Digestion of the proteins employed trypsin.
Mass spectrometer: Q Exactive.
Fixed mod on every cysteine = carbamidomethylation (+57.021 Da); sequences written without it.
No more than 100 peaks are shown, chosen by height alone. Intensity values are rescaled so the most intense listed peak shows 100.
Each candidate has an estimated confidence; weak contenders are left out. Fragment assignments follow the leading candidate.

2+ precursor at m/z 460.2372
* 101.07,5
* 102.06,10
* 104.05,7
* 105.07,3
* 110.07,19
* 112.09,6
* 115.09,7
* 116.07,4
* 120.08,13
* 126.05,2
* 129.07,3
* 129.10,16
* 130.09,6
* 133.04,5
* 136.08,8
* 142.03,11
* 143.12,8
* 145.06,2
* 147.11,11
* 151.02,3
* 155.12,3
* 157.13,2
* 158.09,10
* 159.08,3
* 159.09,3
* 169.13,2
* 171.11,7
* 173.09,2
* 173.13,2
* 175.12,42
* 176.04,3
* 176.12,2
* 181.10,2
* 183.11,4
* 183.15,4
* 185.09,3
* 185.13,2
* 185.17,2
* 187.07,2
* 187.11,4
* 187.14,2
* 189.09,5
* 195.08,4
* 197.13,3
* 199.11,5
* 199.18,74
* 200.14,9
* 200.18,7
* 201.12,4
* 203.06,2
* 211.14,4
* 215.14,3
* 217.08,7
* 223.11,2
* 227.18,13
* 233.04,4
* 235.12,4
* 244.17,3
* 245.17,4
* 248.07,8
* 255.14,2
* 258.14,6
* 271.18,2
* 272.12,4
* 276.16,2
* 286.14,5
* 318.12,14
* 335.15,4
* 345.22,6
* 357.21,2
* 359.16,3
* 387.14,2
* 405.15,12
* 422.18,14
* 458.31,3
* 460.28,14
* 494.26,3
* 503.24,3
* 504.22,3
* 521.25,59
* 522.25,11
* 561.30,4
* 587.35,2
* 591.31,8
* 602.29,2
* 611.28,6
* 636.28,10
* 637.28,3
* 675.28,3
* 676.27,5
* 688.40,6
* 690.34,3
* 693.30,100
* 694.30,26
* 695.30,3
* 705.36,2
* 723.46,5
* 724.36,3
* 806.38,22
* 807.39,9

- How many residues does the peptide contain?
  8 residues in total.

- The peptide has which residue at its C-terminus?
  Residue: arginine (R).

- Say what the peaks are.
  175.12 is y1 +R, 335.15 is y2 +C, 422.18 is y3 +S, 521.25 is y4 +V, 636.28 is y5 +D, 693.30 is y6 +G, 806.38 is y7 +L, 227.18 is b2 +LL, 158.09 is y1-NH3, 318.12 is y2-NH3, 405.15 is y3-NH3, 503.24 is y4-H2O, 504.22 is y4-NH3, 675.28 is y6-H2O, 676.27 is y6-NH3, 199.18 is a2, 143.12 is internal-LG-CO, 171.11 is internal-LG, 187.11 is internal-VS, 248.07 is internal-SC, 272.12 is internal-GDV, 286.14 is internal-LGD, 359.16 is internal-GDVS, 112.09 is Imm-R-NH3, 133.04 is Imm-C(cam), 176.12 is y1 13C, 200.18 is a2 13C, 522.25 is y4 13C, 637.28 is y5 13C, 694.30 is y6 13C, 695.30 is y6 13C2, 807.39 is y7 13C

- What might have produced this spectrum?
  {"LLGDVSCR": 0.99}

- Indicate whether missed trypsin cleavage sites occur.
  It has none.